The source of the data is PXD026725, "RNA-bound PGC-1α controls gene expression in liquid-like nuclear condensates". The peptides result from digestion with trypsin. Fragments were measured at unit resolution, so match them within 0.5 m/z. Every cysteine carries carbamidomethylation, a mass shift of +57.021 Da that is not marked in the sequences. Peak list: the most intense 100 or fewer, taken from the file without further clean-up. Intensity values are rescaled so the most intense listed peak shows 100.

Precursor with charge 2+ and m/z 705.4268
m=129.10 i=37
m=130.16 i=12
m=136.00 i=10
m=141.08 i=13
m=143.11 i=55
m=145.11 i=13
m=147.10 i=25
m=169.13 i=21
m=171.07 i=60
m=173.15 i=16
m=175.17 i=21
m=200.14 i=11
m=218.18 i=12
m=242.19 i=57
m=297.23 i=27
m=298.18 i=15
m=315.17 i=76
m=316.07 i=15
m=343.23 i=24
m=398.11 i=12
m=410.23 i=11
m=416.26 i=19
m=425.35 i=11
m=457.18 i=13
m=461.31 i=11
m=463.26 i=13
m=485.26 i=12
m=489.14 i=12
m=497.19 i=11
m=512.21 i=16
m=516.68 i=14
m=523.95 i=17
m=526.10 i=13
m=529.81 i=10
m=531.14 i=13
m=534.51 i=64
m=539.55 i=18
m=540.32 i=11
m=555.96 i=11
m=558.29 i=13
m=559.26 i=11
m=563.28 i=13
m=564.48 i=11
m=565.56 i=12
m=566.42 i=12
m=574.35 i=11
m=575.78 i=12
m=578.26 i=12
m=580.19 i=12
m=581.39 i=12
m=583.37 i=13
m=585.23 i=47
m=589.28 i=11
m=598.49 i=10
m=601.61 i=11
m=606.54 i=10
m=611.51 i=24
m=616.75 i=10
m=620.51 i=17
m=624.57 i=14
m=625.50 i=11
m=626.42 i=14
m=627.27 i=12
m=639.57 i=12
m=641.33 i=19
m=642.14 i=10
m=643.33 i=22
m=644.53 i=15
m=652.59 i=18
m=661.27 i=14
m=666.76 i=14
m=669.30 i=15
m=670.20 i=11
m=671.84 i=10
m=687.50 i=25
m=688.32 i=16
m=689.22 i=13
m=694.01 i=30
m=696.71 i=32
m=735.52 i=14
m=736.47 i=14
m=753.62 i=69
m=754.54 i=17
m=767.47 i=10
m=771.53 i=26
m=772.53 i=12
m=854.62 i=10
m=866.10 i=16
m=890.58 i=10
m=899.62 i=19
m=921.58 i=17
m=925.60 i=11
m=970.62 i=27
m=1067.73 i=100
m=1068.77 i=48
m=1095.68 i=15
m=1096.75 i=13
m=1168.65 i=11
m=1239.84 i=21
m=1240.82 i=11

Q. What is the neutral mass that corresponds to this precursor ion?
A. Neutral mass: 1408.839 Da; formula: (m/z − 1.00728) × 2.

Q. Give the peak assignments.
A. y1 +K 147.10; y2 +A 218.18; y3 +P 315.17; y4 +T 416.26; y6 +NI 643.33; y7 +K 771.53; y8 +K 899.62; y9 +A 970.62; y10 +P 1067.73; y10^2 534.51; y11 +T 1168.65; y11^2 585.23; y12 +A 1239.84; y12^2 620.51; b2 +AV 171.07; b3 +A 242.19; b4 +T 343.23; b8 767.47; b11 +NIT 1095.68; y1-H2O 129.10; y2-H2O 200.14; y3-H2O 297.23; a2 143.11; p-H2O^2 696.71; y7+i 772.53; y10+i 1068.77; b11+i 1096.75; y12+i 1240.82

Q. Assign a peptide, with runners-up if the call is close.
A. AVATPAKKNITPAK [near certain]

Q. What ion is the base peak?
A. Ion: y10. m/z: 1067.73. Corresponds to the last 10 residues (PAKKNITPAK), charge 1+.

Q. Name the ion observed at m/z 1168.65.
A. The peak at m/z 1168.65 comes from y11, that is, the last 11 residues (TPAKKNITPAK), charge 1+.

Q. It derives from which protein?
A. Nucleolin (Ncl, P09405), residues 89 to 102.

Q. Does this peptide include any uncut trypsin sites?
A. 2, after K7 and K8.